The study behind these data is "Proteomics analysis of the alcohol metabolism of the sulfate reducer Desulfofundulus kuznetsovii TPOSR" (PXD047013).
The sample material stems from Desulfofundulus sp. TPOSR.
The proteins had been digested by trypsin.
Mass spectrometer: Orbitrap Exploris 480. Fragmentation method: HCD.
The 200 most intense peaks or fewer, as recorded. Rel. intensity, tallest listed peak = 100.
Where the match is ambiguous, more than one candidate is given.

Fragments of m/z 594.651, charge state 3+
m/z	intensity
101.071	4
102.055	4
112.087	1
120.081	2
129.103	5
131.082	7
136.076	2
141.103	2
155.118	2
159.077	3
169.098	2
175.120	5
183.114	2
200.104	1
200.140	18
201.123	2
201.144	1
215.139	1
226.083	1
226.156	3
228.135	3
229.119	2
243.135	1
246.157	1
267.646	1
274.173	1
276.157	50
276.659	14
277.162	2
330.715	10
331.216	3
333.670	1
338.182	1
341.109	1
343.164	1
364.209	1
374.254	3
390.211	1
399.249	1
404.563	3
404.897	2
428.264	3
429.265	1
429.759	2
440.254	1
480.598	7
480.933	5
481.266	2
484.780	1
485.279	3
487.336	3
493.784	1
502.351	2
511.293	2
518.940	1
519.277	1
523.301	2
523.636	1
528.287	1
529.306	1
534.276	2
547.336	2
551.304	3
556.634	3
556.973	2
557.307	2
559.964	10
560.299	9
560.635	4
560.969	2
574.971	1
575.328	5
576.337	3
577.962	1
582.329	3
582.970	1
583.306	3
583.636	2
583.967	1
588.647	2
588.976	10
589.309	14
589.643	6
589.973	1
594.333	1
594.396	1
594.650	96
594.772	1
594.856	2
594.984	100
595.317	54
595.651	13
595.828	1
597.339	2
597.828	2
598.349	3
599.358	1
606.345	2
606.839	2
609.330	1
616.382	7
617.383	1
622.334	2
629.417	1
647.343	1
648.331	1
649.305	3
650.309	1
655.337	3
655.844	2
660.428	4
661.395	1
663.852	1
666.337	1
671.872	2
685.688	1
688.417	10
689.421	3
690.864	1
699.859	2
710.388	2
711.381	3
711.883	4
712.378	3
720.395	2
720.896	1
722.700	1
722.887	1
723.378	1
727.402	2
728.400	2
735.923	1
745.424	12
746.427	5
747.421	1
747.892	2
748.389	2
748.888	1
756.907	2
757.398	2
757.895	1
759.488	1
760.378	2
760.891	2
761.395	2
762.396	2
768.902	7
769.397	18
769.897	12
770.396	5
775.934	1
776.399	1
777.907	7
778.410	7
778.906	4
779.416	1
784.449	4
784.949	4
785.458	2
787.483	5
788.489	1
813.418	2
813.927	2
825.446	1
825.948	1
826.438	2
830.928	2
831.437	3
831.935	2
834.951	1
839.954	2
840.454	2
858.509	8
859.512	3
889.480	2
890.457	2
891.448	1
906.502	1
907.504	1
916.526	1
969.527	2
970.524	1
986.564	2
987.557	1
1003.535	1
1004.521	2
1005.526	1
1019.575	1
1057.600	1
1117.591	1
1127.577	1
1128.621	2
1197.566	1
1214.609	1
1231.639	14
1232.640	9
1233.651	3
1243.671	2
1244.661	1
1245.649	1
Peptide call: NIDIDRYIIDGRYR 99%
Calculated monoisotopic mass: 1780.9220 Da
Share of listed intensity explained: 64%
Bond coverage: 11 of 13
From protein: UPF0182 protein SAMN02745219_00897 (SAMN02745219_00897, A0A1M6DFG6)
Residues the ladder does not order: Y7-I8, G11-R12
What each peak is: 112.09 = imm(R-NH3), 136.08 = imm(Y), 175.12 = y1, 200.14 = a2, 201.12 = ID-CO internal, 201.14 = a2 13C, 228.14 = b2, 229.12 = ID internal, 267.65 = y4-NH3²⁺, 276.16 = y4²⁺, 276.66 = y4²⁺ 13C, 277.16 = y4²⁺ 13C2, 333.67 = y5²⁺, 338.18 = y2, 343.16 = b3, 390.21 = y6²⁺, 480.60 = y11³⁺, 480.93 = y11³⁺ 13C, 481.27 = y11³⁺ 13C2, 518.94 = y12³⁺, 519.28 = y8-H2O²⁺, 528.29 = y8²⁺, 534.28 = y4-NH3, 551.30 = y4, 556.63 = y13³⁺, 556.97 = y13³⁺ 13C, 557.31 = y13³⁺ 13C2, 588.65 = parent-H2O³⁺, 588.98 = parent-NH3³⁺, 589.31 = parent-NH3³⁺ 13C, 589.64 = parent-NH3³⁺ 13C2, 589.97 = parent-NH3³⁺ 13C3, 594.65 = parent³⁺, 594.98 = parent³⁺ 13C, 595.32 = parent³⁺ 13C2, 595.65 = parent³⁺ 13C3, 597.34 = y9-H2O²⁺, 597.83 = y9-NH3²⁺, 606.35 = y9²⁺, 648.33 = y5-H2O, 649.31 = y5-NH3, 650.31 = y5-NH3 13C, 655.34 = y10-NH3²⁺, 655.84 = y10-NH3²⁺ 13C, 663.85 = y10²⁺, 666.34 = y5, 711.38 = y11-H2O²⁺, 711.88 = y11-NH3²⁺, 712.38 = y11-NH3²⁺ 13C, 720.40 = y11²⁺, 720.90 = y11²⁺ 13C, 722.89 = b12²⁺, 768.90 = y12-H2O²⁺, 769.40 = y12-NH3²⁺, 769.90 = y12-NH3²⁺ 13C, 770.40 = y12-NH3²⁺ 13C2, 777.91 = y12²⁺, 778.41 = y12²⁺ 13C, 778.91 = y12²⁺ 13C2, 825.45 = y13-H2O²⁺, 825.95 = y13-H2O²⁺ 13C, 1003.54 = b8, 1214.61 = b10-NH3, 1231.64 = b10, 1232.64 = b10 13C, 1233.65 = b10 13C2